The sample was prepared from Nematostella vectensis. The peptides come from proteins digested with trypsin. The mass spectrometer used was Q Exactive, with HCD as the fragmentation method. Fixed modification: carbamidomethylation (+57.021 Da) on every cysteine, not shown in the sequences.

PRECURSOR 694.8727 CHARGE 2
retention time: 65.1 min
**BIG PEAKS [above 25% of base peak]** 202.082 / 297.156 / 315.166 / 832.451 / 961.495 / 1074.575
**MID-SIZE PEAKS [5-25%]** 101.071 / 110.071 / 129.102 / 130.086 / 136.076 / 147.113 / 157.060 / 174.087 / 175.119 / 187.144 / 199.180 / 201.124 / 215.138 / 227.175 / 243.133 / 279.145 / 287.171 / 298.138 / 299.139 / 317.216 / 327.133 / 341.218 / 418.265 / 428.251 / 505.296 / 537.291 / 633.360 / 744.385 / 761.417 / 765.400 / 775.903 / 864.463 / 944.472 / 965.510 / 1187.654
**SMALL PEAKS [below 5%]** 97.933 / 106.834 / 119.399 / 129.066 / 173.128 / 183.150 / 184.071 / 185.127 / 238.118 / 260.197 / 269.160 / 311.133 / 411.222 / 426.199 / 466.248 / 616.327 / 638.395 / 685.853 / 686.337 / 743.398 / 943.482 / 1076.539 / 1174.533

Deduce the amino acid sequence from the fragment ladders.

From precursor m/z 694.8727 and charge 2+, the neutral mass comes to 1387.731 Da.

We read the y series from the C-terminus, starting from water plus a proton (19.018):
y1 147.113: +128.095 = K
y2 260.197: +113.084 = L/I
y3 317.216: +57.019 = G
y4 418.265: +101.049 = T
y5 505.296: +87.031 = S
y6 633.360: +128.064 = Q
y7 761.417: +128.057 = Q
y8 832.451: +71.034 = A
y9 961.495: +129.044 = E
y10 1074.575: +113.080 = L/I
y11 1187.654: +113.079 = L/I
Remaining mass between the last y ion and MH+: 201.08 = a gap that may be N + S (this step gives no order)

In the b series, reading runs from the N-terminus and begins at a proton (1.007):
b2 202.082: +201.075 = a gap that may be N + S (this step gives no order)
b3 315.166: +113.084 = L/I
b4 428.251: +113.085 = L/I

Together the steps give (201.075 Da)LLEAQQSTGLK, with each open stretch written as its mass. Any L could be I.

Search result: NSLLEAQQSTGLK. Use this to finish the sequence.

- NS: calculated 201.075, observed 201.075
Total: 1387.731 Da calculated, 1387.731 Da from the precursor.

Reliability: almost certain
Ions assigned: Q immonium at 101.071 | y1-H2O at 129.102 | y1-NH3 at 130.086 | y1 at 147.113 | int(SL-CO) at 173.128 | a2 at 174.087 | b2-H2O at 184.071 | int(LL-CO) at 199.180 | int(SL) at 201.124 | b2 at 202.082 | int(LE-CO) at 215.138 | int(LL) at 227.175 | int(LE) at 243.133 | y2 at 260.197 | a3 at 287.171 | b3-H2O at 297.156 | b3-NH3 at 298.138 | b3 at 315.166 | y3 at 317.216 | b4-NH3 at 411.222 | y4 at 418.265 | b4 at 428.251 | y5 at 505.296 | y6-NH3 at 616.327 | y6 at 633.360 | y7-H2O at 743.398 | y7-NH3 at 744.385 | y7 at 761.417 | y8 at 832.451 | y9-H2O at 943.482 | y9-NH3 at 944.472 | y9 at 961.495 | y10 at 1074.575 | y11 at 1187.654
Probably co-isolated: YYVTVIDAPGHR, charge 2, m/z 695.86; its peaks: y1 at 175.119 | b2 at 327.133 | b3 at 426.199 | y4 at 466.248 | y5 at 537.291 | y7 at 765.400 | y8 at 864.463 | y9 at 965.510